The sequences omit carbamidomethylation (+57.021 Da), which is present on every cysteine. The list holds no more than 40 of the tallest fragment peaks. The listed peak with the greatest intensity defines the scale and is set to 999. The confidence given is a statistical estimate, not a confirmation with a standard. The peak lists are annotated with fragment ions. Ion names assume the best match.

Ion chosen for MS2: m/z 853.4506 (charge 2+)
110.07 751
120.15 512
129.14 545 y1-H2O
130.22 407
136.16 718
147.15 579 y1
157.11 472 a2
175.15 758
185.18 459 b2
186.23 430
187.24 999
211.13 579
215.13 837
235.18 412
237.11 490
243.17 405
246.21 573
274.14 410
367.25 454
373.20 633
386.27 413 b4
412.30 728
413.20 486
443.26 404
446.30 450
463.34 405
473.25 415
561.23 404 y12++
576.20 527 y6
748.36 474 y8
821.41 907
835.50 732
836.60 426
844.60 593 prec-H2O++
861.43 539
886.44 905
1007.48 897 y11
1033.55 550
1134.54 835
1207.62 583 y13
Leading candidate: ALNSLSLGSDTATALGSK
Certainty: 0.90
Modified residues: none
Formula: C71H124N20O28
Monoisotopic mass: 1704.8894 Da
Error: -1.6 ppm
Intensity explained: 26%
Backbone bonds with an ion: 8 of 17
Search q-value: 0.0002
Order not fixed by the main ion series: A1-L2, N3-S4, G8-D10, T11-A12, T13-S17

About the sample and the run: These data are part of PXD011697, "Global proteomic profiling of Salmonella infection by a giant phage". Sample origin: Salmonella phage SPN3US. The sample: material: cells; medium: M9CA medium with glucose. Proteins were subjected to digestion with trypsin. Spectra were acquired on Orbitrap Fusion Lumos. The fragment scans are low resolution (about ±0.5 m/z).